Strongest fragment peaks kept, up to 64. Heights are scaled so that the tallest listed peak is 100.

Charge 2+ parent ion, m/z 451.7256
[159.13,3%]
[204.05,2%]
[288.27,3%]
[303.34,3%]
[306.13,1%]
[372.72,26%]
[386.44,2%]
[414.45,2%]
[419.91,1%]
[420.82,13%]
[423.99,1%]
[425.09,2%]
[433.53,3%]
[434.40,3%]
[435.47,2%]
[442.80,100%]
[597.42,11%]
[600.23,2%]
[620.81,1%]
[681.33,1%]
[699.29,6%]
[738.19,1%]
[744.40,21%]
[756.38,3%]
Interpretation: GTFFM(+15.99)VGK 99%
Modifications: oxidation on M5
Formula: C42H63N9O11S
Calculated monoisotopic mass: 901.4368 Da
Bonds covered: 5 of 7
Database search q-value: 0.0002
Stretches of unproven order: G1-T2, F4-M5
Ion assignments: 159.13 b2+, 204.05 y2+, 288.27 b3-H2O+, 303.34 y3+, 306.13 b3+, 372.72 y6++, 442.80 precursor-H2O++, 597.42 y5+, 600.23 b5+, 681.33 b6-H2O+, 699.29 b6+, 744.40 y6+, 756.38 b7+

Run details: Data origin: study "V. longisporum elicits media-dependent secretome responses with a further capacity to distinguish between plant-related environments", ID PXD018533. Taxon: Verticillium longisporum. Supernatant proteins precipitated with TCA/acetone, separated by 12% SDS-PAGE, lanes cut into ten slices, in-gel trypsin digestion; C18 PepMap nano-LC with LTQ Velos Pro MS/MS; Proteome Discoverer Sequest/Mascot search, spectral counting. Conditions of this sample: strain: Vl43; material: culture supernatant (exoproteome); medium: simulated xylem medium; time: 4 days in test medium after 4 days pre-culture. Enzyme used for proteolysis: trypsin. MS2 spectra: CID, acquired on LTQ Orbitrap Velos. The fragment scans are low resolution (about ±0.5 m/z).